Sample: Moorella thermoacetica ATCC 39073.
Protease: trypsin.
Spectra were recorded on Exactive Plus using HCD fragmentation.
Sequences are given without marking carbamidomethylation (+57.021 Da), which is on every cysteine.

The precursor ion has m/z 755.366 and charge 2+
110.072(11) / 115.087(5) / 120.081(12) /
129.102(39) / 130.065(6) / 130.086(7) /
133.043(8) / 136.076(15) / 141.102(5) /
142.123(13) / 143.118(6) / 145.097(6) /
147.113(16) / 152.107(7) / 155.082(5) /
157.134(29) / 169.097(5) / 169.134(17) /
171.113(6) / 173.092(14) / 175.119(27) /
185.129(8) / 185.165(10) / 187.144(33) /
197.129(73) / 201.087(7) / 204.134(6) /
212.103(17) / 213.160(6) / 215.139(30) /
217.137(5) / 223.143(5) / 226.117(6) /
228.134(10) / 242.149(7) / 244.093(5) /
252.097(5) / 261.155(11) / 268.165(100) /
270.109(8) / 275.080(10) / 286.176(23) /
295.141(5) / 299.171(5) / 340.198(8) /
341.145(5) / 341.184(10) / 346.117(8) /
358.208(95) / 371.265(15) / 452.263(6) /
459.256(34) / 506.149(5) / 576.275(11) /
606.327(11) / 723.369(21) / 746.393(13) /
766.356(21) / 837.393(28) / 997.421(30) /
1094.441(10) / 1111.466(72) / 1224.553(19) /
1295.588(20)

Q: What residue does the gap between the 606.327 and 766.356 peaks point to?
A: Between the peaks lies a gap of 160.029, matching cysteine (C) with carbamidomethylation, for which the residue mass is 160.031.

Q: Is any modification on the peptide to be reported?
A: None.

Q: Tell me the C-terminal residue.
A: Lysine, written K.

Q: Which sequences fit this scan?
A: LTAINCACFTPNK
Assignment confidence: 99%

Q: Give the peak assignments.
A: 147.113 is y1 | 261.155 is y2 | 358.208 is y3 | 459.256 is y4 | 606.327 is y5 | 766.356 is y6 | 837.393 is y7 | 997.421 is y8 | 1111.466 is y9 | 1224.553 is y10 | 1295.588 is y11 | 215.139 is b2 | 286.176 is b3 | 129.102 is y1-18 | 130.086 is y1-17 | 340.198 is y3-18 | 341.184 is y3-17 | 1094.441 is y9-17 | 197.129 is b2-18 | 268.165 is b3-18 | 187.144 is a2 | 145.097 is internal-TA-28 | 155.082 is internal-TA-18 | 157.134 is internal-AI-28 | 173.092 is internal-TA | 185.129 is internal-AI | 212.103 is internal-PN | 228.134 is internal-IN | 275.080 is internal-NC | 299.171 is internal-AIN | 346.117 is internal-NCA | 506.149 is internal-NCAC | 120.081 is imm. F | 133.043 is imm. C(cam)

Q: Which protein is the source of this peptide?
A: 2-hydroxyglutaryl-CoA dehydratase, D-component (Moth_1418, Q2RIK8), residues 349 to 361; number of other genes with the same peptide: 1.

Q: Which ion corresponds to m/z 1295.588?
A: m/z 1295.588 = y11; the last 11 residues (AINCACFTPNK), charge 1+.